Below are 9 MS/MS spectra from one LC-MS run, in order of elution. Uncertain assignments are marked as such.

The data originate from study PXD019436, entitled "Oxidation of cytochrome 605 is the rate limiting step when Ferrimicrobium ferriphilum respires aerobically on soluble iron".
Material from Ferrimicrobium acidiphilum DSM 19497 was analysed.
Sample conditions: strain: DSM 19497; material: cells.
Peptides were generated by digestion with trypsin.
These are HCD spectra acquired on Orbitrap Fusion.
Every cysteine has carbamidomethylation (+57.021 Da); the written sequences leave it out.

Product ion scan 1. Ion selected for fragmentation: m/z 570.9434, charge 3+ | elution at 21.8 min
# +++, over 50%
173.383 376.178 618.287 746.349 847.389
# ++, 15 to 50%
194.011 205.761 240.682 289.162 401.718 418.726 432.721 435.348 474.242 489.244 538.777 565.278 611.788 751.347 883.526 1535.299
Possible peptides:
* AREHAAN(+0.98)LTQQ(+0.98)AENR (0.90)
Intensity explained: 68% | Bond coverage: 7 of 14
Fragment ions: 289.162: y2, 376.178: b7 2+, 432.721: b8 2+, 474.242: b9-H2O 2+, 489.244: y4, 565.278: b5, 611.788: b11 2+, 618.287: y5, 746.349: y6, 751.347: b7, 847.389: y7

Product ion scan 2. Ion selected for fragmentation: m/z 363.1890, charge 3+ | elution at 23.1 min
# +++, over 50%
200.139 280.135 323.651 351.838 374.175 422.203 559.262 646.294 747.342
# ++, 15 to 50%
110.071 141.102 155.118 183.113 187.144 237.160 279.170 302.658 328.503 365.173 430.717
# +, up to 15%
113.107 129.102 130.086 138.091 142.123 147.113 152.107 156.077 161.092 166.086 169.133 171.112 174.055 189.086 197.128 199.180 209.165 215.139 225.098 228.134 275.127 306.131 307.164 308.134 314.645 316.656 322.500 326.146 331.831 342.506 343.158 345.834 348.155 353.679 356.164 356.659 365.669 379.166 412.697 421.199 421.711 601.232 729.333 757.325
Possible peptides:
* NLLTSHGW(+31.99)K (0.90)
Intensity explained: 65% | Bond coverage: 6 of 8
Fragment ions: 110.071: immonium H, 129.102: y1-H2O, 130.086: y1-NH3, 147.113: y1, 161.092: TS-CO internal, 187.144: LT-CO internal, 189.086: TS internal, 197.128: LT-H2O internal, 200.139: a2, 215.139: LT internal, 225.098: SH internal, 228.134: b2, 280.135: y4 2+, 308.134: TSH-H2O internal, 314.645: y5-H2O 2+, 323.651: y5 2+, 326.146: TSH internal, 348.155: y2-NH3, 353.679: b7-NH3 2+, 365.173: y6-H2O 2+, 374.175: y6 2+, 421.711: y7-H2O 2+, 422.203: y3, 430.717: y7 2+, 559.262: y4, 646.294: y5, 729.333: y6-H2O, 747.342: y6

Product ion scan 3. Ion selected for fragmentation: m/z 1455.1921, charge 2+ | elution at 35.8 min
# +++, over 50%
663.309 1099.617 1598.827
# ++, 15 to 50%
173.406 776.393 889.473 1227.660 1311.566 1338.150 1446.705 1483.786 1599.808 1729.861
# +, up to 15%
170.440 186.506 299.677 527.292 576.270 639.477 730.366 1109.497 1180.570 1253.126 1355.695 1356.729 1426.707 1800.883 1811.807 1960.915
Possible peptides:
* FSPTTTLSNCAMN(+0.98)GAQQPILLSTDQGR (0.85)
Intensity explained: 74% | Bond coverage: 12 of 26
Fragment ions: 576.270: y5, 663.309: y6, 730.366: b7-H2O, 776.393: y7, 889.473: y8, 1099.617: y10, 1109.497: b10, 1227.660: y11, 1311.566: b12, 1338.150: y25 2+, 1446.705: precursor-NH3 2+, 1483.786: y14, 1598.827: y15, 1729.861: y16, 1800.883: y17, 1960.915: y18

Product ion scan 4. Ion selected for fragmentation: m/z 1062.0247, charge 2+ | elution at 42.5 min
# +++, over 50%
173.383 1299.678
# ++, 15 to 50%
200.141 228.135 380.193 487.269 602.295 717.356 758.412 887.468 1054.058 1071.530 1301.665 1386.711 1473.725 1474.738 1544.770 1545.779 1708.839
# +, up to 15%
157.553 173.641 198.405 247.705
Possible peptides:
* NLSTYASSPIW(+15.99)SVVDGPWK (0.35)
Fragment ions: 200.141: a2, 228.135: b2, 487.269: y4, 602.295: y5, 887.468: y8, 1071.530: y9-H2O, 1299.678: y11, 1386.711: y12, 1473.725: y13, 1474.738: y13 13C, 1544.770: y14, 1545.779: y14 13C

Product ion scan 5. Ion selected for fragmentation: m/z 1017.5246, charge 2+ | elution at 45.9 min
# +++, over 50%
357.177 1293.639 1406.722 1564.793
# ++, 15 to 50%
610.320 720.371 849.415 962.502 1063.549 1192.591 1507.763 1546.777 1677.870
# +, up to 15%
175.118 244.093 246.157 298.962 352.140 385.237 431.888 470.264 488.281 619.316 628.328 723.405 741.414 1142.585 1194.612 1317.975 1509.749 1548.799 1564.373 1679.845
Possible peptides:
* LN(+0.98)QIGTLTETLETMELAR (0.75)
* LNQ(+0.98)IGTLTETLETMELAR (0.25)
Fragment ions, assuming the first: 175.118: y1, 244.093: N(+0.98)Q internal, 246.157: y2, 357.177: b3, 470.264: b4, 488.281: y4, 610.320: b6-H2O, 619.316: y5, 628.328: b6, 720.371: y6, 723.405: b7-H2O, 741.414: b7, 849.415: y7, 962.502: y8, 1063.549: y9, 1192.591: y10, 1293.639: y11, 1406.722: y12, 1507.763: y13, 1546.777: b14, 1564.793: y14, 1677.870: y15

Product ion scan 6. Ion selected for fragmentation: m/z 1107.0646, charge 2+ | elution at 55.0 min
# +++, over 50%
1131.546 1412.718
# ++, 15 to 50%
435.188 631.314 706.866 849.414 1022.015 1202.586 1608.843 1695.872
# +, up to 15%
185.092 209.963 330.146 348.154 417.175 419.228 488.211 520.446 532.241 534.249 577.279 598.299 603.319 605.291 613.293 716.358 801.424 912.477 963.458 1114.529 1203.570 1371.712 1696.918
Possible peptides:
* AVPSYSPVPLAPANPFADANSK (0.99)
Intensity explained: 84% | Bond coverage: 11 of 21
Fragment ions: 185.092: PS internal, 330.146: PSY-H2O internal, 348.154: PSY internal, 419.228: y4, 435.188: PSYS internal, 532.241: PSYSP internal, 534.249: y5, 598.299: PANPFA internal, 605.291: b6, 631.314: PSYSPV internal, 706.866: y14 2+, 801.424: b8, 849.414: y8, 963.458: y9, 1022.015: y20 2+, 1114.529: y11-NH3, 1131.546: y11, 1202.586: y12, 1412.718: y14, 1608.843: b16, 1695.872: y17

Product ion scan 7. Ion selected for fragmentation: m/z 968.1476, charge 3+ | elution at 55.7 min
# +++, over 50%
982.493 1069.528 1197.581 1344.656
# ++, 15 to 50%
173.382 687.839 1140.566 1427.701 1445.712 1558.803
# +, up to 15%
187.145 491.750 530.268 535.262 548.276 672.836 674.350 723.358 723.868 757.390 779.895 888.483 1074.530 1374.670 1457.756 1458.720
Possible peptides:
* TLN(+0.98)AFLGGLWQDGALFGASPEEAFYVK (0.80)
Fragment ions: 187.145: a2, 491.750: y8 2+, 530.268: b5-H2O, 535.262: y9 2+, 548.276: b5, 672.836: y12 2+, 757.390: b8-H2O, 888.483: b9, 982.493: y8, 1069.528: y9, 1140.566: y10, 1197.581: y11, 1344.656: y12, 1374.670: b13, 1427.701: b14-H2O, 1445.712: b14, 1457.756: y13, 1558.803: b15

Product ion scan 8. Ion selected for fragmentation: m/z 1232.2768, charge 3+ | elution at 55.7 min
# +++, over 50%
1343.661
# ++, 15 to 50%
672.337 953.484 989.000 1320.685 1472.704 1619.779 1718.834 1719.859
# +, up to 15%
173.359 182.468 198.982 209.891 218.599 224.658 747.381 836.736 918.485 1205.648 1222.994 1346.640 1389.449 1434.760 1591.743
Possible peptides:
* RLFNMVETTILDGTQWAVFEPN(+0.98)DVGLWEGVTR (0.60)
Fragment ions: 672.337: y12 2+, 747.381: y6, 953.484: b16 2+, 989.000: b17 2+, 1205.648: b10, 1343.661: y12, 1472.704: y13, 1619.779: y14, 1718.834: y15, 1719.859: b15

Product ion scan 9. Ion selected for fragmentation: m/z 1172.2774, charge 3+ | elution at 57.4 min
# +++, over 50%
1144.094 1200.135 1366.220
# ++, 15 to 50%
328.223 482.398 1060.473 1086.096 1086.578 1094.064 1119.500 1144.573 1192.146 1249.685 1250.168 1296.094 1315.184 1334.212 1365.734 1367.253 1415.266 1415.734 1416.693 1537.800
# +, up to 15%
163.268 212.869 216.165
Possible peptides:
* GLSIADEVTMVIVPDLVTAATRPDGTIDLAM(+15.99)WK (0.50)
* GLSIADEVTMVIVPDLVTAATRPDGTIDLAMW(+15.99)K (0.05)
Fragment ions, assuming the first: 1086.578: y30 3+, 1094.064: y20 2+, 1200.135: y22 2+, 1249.685: y23 2+, 1315.184: y24 2+, 1365.734: y25 2+, 1415.266: y26 2+